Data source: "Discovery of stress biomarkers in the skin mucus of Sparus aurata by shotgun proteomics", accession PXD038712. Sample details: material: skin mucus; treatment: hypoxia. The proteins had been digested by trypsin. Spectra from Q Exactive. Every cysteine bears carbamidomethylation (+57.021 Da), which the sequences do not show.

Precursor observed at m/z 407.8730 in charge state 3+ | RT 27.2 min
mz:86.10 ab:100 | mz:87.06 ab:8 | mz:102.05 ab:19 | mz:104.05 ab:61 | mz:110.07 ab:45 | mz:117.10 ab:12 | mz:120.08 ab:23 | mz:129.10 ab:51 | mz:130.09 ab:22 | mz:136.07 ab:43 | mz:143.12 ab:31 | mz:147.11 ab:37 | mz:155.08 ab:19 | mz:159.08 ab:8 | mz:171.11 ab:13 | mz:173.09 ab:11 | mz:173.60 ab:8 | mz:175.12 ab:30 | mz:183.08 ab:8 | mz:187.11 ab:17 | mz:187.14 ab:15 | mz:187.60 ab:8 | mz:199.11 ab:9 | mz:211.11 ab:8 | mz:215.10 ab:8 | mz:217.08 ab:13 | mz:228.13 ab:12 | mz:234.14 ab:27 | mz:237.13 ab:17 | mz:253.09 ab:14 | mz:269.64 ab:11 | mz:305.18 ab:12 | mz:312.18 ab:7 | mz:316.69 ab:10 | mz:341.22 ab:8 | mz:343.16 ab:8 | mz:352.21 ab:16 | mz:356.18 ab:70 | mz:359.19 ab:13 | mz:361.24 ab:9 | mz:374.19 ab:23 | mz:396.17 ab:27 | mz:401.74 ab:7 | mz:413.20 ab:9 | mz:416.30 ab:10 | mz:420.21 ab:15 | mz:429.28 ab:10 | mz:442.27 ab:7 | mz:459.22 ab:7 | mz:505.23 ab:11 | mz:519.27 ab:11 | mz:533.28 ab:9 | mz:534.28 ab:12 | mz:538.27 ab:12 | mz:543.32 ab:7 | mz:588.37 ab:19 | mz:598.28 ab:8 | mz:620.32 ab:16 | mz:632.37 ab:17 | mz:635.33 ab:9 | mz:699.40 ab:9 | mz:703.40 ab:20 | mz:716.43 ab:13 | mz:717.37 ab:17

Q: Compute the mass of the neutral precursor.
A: 1220.597 Da, where the mass equals 3 times (m/z − 1.00728).

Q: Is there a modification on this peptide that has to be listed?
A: Nope.

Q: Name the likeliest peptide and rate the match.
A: HVHMPTVDASK (99%)

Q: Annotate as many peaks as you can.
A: 104.05 [M immonium] | 110.07 [H immonium] | 129.10 [y1-H2O] | 130.09 [y1-NH3] | 147.11 [y1] | 187.60 [b3++] | 234.14 [y2] | 237.13 [b2] | 305.18 [y3] | 343.16 [b6-H2O++] | 356.18 [b3-H2O] | 359.19 [y7++] | 374.19 [b3] | 413.20 [internal PTVD] | 420.21 [y4] | 459.22 [b8++] | 505.23 [b4] | 519.27 [y5] | 620.32 [y6] | 717.37 [y7]